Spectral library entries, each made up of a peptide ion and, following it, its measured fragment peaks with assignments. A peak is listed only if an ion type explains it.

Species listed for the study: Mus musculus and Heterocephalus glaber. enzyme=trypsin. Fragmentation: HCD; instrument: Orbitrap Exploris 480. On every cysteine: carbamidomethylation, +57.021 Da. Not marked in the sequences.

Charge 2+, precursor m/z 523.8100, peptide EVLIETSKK
129.102,23 y1-H2O
201.124,84 a2
229.119,40 b2
324.192,13 b3-H2O
362.242,11 y3
409.751,18 y7²⁺
463.288,23 y4
592.329,100 y5
705.414,54 y6
818.497,86 y7
Confidence: 99%

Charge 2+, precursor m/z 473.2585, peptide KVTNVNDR
175.119,13 y1
503.259,10 y4
617.299,20 y5
718.348,100 y6
817.418,53 y7
Confidence: 99%

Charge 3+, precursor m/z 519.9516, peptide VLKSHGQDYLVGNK
110.071,29 imm H
129.102,100 y1-H2O
130.087,10 y1-NH3
136.076,15 imm Y
147.113,28 y1
185.165,69 a2
213.161,15 b2
244.130,10 y2-NH3
261.156,20 y2
318.178,53 y3
417.246,49 y4
530.329,16 y5
565.780,11 y10²⁺
609.299,12 y11²⁺
609.799,18 y11²⁺ iso1
673.349,8 y12²⁺
693.395,14 y6
993.508,19 y9
1028.515,7 b9
Confidence: 99%

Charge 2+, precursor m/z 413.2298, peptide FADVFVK
120.081,100 imm F
129.103,4 y1-H2O
130.086,2 y1-NH3
147.113,7 y1
187.109,3 DV-CO internal
191.118,18 a2
215.102,7 DV internal
219.114,7 b2
219.149,4 VF-CO internal
228.171,2 y2-H2O
246.182,13 y2
247.146,4 VF internal
286.140,10 ADV internal
334.140,4 b3
362.171,14 DVF internal
393.248,11 y3
405.213,5 a4
433.208,9 b4
461.242,1 DVFV internal
492.320,7 y4
607.345,20 y5
678.383,27 y6
Confidence: 99%

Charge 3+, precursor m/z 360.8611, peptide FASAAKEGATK
120.081,100 imm F
129.102,41 y1-H2O
130.086,21 y1-NH3
147.113,30 y1
191.118,21 a2
212.103,7 ASA-H2O internal
219.114,12 b2
230.114,17 ASA internal
352.701,8 y7²⁺
376.220,7 y4
431.735,19 y9²⁺
467.251,13 y10²⁺
487.256,9 y5-H2O
505.257,16 y5
633.359,13 y6
704.394,22 y7
775.431,6 y8
Confidence: 99%